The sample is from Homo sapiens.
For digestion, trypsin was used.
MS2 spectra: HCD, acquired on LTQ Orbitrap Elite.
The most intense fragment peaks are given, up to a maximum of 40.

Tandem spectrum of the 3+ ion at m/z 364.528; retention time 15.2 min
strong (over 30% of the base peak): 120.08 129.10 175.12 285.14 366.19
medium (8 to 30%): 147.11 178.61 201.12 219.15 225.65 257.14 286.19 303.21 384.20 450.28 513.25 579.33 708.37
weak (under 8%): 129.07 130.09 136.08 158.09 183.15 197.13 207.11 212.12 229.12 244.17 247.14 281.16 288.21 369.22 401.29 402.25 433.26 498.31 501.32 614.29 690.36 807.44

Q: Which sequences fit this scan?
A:
- HFVEEFKR (almost certain, 99%)

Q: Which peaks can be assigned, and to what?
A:
| m/z | ion |
|---|---|
| 120.08 | Imm-F |
| 158.09 | y1-NH3 |
| 175.12 | y1 |
| 201.12 | internal VE-CO |
| 219.15 | internal FV-CO |
| 225.65 | y3^2+ |
| 229.12 | internal VE |
| 247.14 | internal FV |
| 257.14 | a2 |
| 281.16 | y4-H2O^2+ |
| 285.14 | b2 |
| 286.19 | y2-NH3 |
| 303.21 | y2 |
| 366.19 | b3-H2O |
| 384.20 | b3 |
| 433.26 | y3-NH3 |
| 450.28 | y3 |
| 513.25 | b4 |
| 579.33 | y4 |
| 690.36 | y5-H2O |
| 708.37 | y5 |
| 807.44 | y6 |

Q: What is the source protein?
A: Heat shock 70 kDa protein 1-like (HSPA1L, P34931), residues 242 to 249; number of other genes with the same peptide: 1.

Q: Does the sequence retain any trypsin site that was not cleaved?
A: Yes, 1; the enzyme did not cut after K7.

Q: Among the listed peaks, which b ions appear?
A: b2, b3 and b4.